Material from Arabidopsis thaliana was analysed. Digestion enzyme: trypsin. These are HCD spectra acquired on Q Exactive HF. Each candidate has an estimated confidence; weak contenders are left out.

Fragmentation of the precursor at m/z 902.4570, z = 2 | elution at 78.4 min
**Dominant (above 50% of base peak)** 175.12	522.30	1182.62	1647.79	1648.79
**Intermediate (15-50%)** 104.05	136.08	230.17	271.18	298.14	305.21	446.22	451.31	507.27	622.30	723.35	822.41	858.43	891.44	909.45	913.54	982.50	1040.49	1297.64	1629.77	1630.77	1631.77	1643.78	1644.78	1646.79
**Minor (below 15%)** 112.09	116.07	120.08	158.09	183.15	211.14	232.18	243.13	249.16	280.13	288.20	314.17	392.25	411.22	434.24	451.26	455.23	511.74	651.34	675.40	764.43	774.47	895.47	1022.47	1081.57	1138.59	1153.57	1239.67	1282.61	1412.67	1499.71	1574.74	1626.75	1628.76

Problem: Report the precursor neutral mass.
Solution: Multiplying (m/z − 1.00728) by 2 gives a neutral mass of 1802.899 Da.

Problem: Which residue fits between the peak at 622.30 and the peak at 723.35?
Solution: Observed 101.05, residue mass 101.05, matched to threonine (T).

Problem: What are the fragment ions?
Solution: 175.12 = y1 +R; 288.20 = y2 +L; 451.26 = y3 +Y; 522.30 = y4 +A; 651.34 = y5 +E; 764.43 = y6 +I; 895.47 = y7 +M; 982.50 = y8 +S; 1081.57 = y9 +V; 1182.62 = y10 +T; 1297.64 = y11 +D; 1412.67 = y12 +D; 392.25 = b1 +[TMTpro]-S; 507.27 = b2 +D; 622.30 = b3 +D; 723.35 = b4 +T; 822.41 = b5 +V; 909.45 = b6 +S; 1040.49 = b7 +M; 1153.57 = b8 +I; 1282.61 = b9 +E; 158.09 = y1-NH3; 271.18 = y2-NH3; 434.24 = y3-NH3; 891.44 = b6-H2O; 1022.47 = b7-H2O; 243.13 = internal-IE; 314.17 = internal-IEA; 104.05 = imm(M); 112.09 = imm(R-NH3); 136.08 = imm(Y); 305.21 = intact tag

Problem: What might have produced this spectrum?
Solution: {"[TMTpro]-SDDTVSMIEAYLR": 0.99}

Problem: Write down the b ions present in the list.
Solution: b1, b2, b3, b4, b5, b6, b7, b8 and b9.

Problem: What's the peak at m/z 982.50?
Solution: The m/z 982.50 peak is y8, meaning the last 8 residues (SMIEAYLR), charge 1+.

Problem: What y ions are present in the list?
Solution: y1, y2, y3, y4, y5, y6, y7, y8, y9, y10, y11 and y12.

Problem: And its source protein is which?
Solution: Aconitate hydratase 1 (ACO1, Q42560), residues 330 to 342.